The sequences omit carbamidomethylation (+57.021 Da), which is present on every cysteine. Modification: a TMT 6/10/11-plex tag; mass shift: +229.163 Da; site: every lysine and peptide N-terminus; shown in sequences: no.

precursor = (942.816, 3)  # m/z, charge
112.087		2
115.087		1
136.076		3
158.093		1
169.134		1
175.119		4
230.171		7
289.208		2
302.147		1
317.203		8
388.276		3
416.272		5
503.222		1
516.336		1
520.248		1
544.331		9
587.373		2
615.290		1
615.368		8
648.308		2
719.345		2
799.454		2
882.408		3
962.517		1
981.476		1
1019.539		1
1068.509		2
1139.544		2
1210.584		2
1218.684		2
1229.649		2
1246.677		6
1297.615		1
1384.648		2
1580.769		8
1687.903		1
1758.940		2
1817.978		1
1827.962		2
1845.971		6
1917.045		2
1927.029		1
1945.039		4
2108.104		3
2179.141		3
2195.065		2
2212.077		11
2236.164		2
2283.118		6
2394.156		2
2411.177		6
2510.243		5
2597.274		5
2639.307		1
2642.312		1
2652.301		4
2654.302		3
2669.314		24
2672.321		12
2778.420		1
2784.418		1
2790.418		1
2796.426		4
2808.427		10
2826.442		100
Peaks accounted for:
175.119,y1 +R
520.248,y6
648.308,y8 +GA
719.345,y9 +A
882.408,y10 +Y
981.476,y11 +V
1068.509,y12 +S
1139.544,y13 +A
1210.584,y14 +A
1297.615,y15 +S
1384.648,y16 +S
1580.769,y18 +PV
2212.077,y24
2283.118,y25 +A
2411.177,y26 +Q
2510.243,y27 +V
317.203,b1 +S
416.272,b2 +V
544.331,b3 +Q
615.368,b4 +A
799.454,b6 +PS
962.517,b7 +Y
1019.539,b8 +G
1246.677,b10 +AR
1687.903,b15
1758.940,b16 +A
1845.971,b17 +S
1945.039,b18 +V
2108.104,b19 +Y
2179.141,b20 +A
2236.164,b21 +G
158.093,y1-NH3
302.147,y3-NH3
503.222,y6-NH3
2195.065,y24-NH3
2394.156,y26-NH3
1229.649,b10-NH3
1827.962,b17-H2O
1927.029,b18-H2O
289.208,a1
388.276,a2
516.336,a3
587.373,a4
1218.684,a10
1817.978,a17
1917.045,a18
2826.442,precursor
112.087,R-NH3 immonium
136.076,Y immonium
230.171,whole tag
Best hit: SVQAPSYGARPVSSAASVYAGAGGSGSR
P(correct): 99%
Mods: only the fixed ones
Explained intensity: 78%
Protein match: Keratin, type I cytoskeletal 18 (KRT18, P05783)
Location: 18-45
Neutral mass: 2825.426 Da
Termini: one end was not made by the enzyme

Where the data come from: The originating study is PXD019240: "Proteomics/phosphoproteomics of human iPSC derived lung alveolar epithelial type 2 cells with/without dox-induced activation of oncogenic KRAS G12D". Derived from Homo sapiens. Sample conditions: strain: iPSC line with NKX2-1 GFP and SFTPC tdTomato reporters; material: iPSC-derived alveolar epithelial type 2 cells; genotype: doxycycline-inducible KRAS G12D in AAVS1; extract: whole proteome; tmt mix: doxycycline vs vehicle. The peptides result from digestion with trypsin. Data were collected on Q Exactive HF-X. Multiply charged fragments may be listed at their singly charged m/z, since the data were charge-deconvoluted.